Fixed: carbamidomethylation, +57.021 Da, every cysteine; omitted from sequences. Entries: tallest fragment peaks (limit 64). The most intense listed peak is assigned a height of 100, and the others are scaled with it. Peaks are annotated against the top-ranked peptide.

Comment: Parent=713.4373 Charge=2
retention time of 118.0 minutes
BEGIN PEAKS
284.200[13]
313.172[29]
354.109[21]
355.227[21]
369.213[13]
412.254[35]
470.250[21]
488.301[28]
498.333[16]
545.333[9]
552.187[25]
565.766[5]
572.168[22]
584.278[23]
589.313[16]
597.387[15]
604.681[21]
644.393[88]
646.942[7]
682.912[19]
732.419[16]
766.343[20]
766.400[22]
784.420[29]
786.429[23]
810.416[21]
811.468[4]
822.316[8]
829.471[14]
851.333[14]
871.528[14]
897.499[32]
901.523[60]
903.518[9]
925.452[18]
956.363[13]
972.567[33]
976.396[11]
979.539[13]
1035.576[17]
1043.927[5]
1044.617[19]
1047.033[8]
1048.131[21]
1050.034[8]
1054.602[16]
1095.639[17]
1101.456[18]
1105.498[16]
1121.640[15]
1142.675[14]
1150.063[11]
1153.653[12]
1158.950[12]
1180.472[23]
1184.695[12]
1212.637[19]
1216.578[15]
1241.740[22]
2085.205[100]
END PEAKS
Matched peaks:
- y4, 488.301
- y5, 545.333
- y6, 644.393
- y9, 901.523
- y10, 972.567
- y12, 1142.675
- y13, 1241.740
- b3, 284.200
- b12-H2O, 1035.576
Leading candidate: AIVVAAGLSVGDIIK
Confidence in the match: confident, 98%
Could also be: none
Monoisotopic mass: 1424.8603 Da; Precursor mass error: -0.2 ppm; Intensity explained: 23%; Bond coverage: 7 of 14; Protein: Putative reactive intermediate deaminase TdcF (tdcF, P0AGL2); Neutral mass: 1424.860 Da; Stretches of unproven order: A1-I2, V4-A5, G7-S9, D12-K15

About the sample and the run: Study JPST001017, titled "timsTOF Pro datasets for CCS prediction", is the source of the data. Sample origin: Escherichia coli. Sample conditions: run type: fraction series; extract: tryptic digest, SCX StageTip fractionation; fraction: SCX fraction 2. Digestion was done with trypsin. Analysis was carried out on timsTOF Pro.